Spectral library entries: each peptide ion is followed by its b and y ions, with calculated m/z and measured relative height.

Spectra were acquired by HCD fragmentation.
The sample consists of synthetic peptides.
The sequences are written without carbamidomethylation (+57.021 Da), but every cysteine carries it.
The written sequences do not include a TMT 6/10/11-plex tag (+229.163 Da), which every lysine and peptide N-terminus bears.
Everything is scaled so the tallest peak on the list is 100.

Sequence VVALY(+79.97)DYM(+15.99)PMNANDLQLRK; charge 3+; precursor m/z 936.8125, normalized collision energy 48
329.239 | 100 "b1"; 376.276 | 37 "y1"; 387.263 | 2 "y4(2+)"; 428.307 | 72 "b2"; 443.805 | 16 "y5(2+)";
499.344 | 67 "b3"; 532.377 | 3 "y2"; 593.859 | 1 "y8(2+)"; 612.428 | 34 "b4"; 645.461 | 2 "y3";
650.880 | 2 "y9(2+)"; 764.927 | 2 "y11(2+)"; 773.519 | 3 "y4"; 855.458 | 5 "b5"; 886.604 | 11 "y5";
970.485 | 19 "b6"; 1001.630 | 1 "y6"; 1115.673 | 1 "y7"; 1186.711 | 2 "y8"; 1300.753 | 2 "y9";
1528.847 | 2 "y11"

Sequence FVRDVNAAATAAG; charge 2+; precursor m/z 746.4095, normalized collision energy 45
147.076 | 23 "y2"; 218.114 | 2 "y3"; 377.239 | 31 "b1"; 476.307 | 28 "b2"; 480.777 | 89 "b6(2+)";
516.295 | 84 "b7(2+)"; 551.814 | 100 "b8(2+)"; 587.333 | 36 "b9(2+)"; 632.408 | 5 "b3"; 637.856 | 4 "b10(2+)";
747.435 | 10 "b4"; 960.546 | 19 "b6"; 1031.583 | 15 "b7"; 1102.621 | 17 "b8"; 1173.658 | 4 "b9"

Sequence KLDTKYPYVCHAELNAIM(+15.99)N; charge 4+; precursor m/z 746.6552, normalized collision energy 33
133.061 | 19 "y1"; 280.096 | 76 "y2"; 294.218 | 1 "b1(2+)"; 393.180 | 6 "y3"; 408.273 | 15 "b3(2+)";
479.641 | 4 "b6(3+)"; 566.346 | 5 "b8(3+)"; 599.369 | 8 "b9(3+)"; 637.426 | 4 "b5(2+)"; 652.713 | 22 "b10(3+)";
698.399 | 38 "b11(3+)"; 718.958 | 15 "b6(2+)"; 722.078 | 37 "b12(3+)"; 765.092 | 85 "b13(3+)"; 802.787 | 38 "b14(3+)";
815.539 | 13 "b3"; 840.801 | 99 "b15(3+)"; 849.016 | 6 "b8(2+)"; 864.480 | 100 "b16(3+)"; 898.550 | 13 "b9(2+)";
902.175 | 6 "b17(3+)"; 978.565 | 14 "b10(2+)"; 1047.095 | 5 "b11(2+)"; 1082.613 | 3 "b12(2+)"; 1147.135 | 4 "b13(2+)"

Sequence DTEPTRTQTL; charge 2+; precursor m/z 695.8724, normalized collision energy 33
132.102 | 5 "y1"; 233.150 | 18 "y2"; 345.197 | 69 "b1"; 361.208 | 3 "y3"; 446.245 | 16 "b2";
462.256 | 2 "y4"; 465.248 | 31 "b6(2+)"; 515.772 | 12 "b7(2+)"; 575.287 | 100 "b3"; 579.801 | 24 "b8(2+)";
618.357 | 5 "y5"; 630.325 | 36 "b9(2+)"; 672.340 | 4 "b4"; 719.405 | 2 "y6"; 773.388 | 11 "b5";
816.457 | 57 "y7"; 945.500 | 7 "y8"; 1046.548 | 33 "y9"; 1158.595 | 2 "b8"

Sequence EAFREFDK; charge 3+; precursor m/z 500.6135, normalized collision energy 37
319.689 | 2 "y3(2+)"; 359.213 | 25 "b1"; 367.213 | 29 "b4(2+)"; 376.276 | 100 "y1"; 430.250 | 59 "b2";
431.735 | 11 "b5(2+)"; 462.261 | 5 "y5(2+)"; 491.303 | 76 "y2"; 505.269 | 9 "b6(2+)"; 535.795 | 5 "y6(2+)";
562.782 | 87 "b7(2+)"; 571.314 | 42 "y7(2+)"; 577.318 | 40 "b3"; 638.371 | 48 "y3"; 767.414 | 35 "y4"

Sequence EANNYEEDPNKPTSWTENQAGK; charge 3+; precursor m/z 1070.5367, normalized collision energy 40
359.213 | 79 "b1"; 376.276 | 44 "y1"; 430.250 | 35 "b2"; 433.297 | 68 "y2"; 504.334 | 44 "y3";
544.293 | 47 "b3"; 632.393 | 22 "y4"; 658.336 | 62 "b4"; 746.436 | 33 "y5"; 821.399 | 33 "b5";
875.478 | 16 "y6"; 881.936 | 11 "b11(2+)"; 903.002 | 7 "y12(2+)"; 950.442 | 34 "b6"; 976.526 | 28 "y7";
1008.549 | 22 "y14(2+)"; 1024.502 | 3 "b14(2+)"; 1079.484 | 23 "b7"; 1162.605 | 14 "y8"; 1194.511 | 100 "b8";
1249.637 | 15 "y9"; 1291.564 | 5 "b9"; 1350.685 | 4 "y10"; 1405.607 | 11 "b10"; 1447.738 | 33 "y11"

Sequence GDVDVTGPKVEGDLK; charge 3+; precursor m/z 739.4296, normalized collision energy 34
287.192 | 10 "b1"; 376.276 | 35 "y1"; 402.219 | 68 "b2"; 489.360 | 100 "y2"; 501.287 | 13 "b3";
604.387 | 5 "y3"; 616.314 | 91 "b4"; 623.892 | 2 "y7(2+)"; 661.408 | 25 "y4"; 664.385 | 32 "b9(2+)";
672.419 | 28 "y8(2+)"; 700.929 | 38 "y9(2+)"; 713.919 | 19 "b10(2+)"; 715.382 | 20 "b5"; 751.453 | 21 "y10(2+)";
778.440 | 20 "b11(2+)"; 790.451 | 19 "y5"; 800.987 | 39 "y11(2+)"; 806.951 | 3 "b12(2+)"; 816.430 | 13 "b6";
858.501 | 8 "y12(2+)"; 864.464 | 46 "b13(2+)"; 873.452 | 8 "b7"; 889.519 | 9 "y6"; 908.035 | 12 "y13(2+)";
921.006 | 5 "b14(2+)"; 965.549 | 2 "y14(2+)"; 1246.777 | 1 "y7"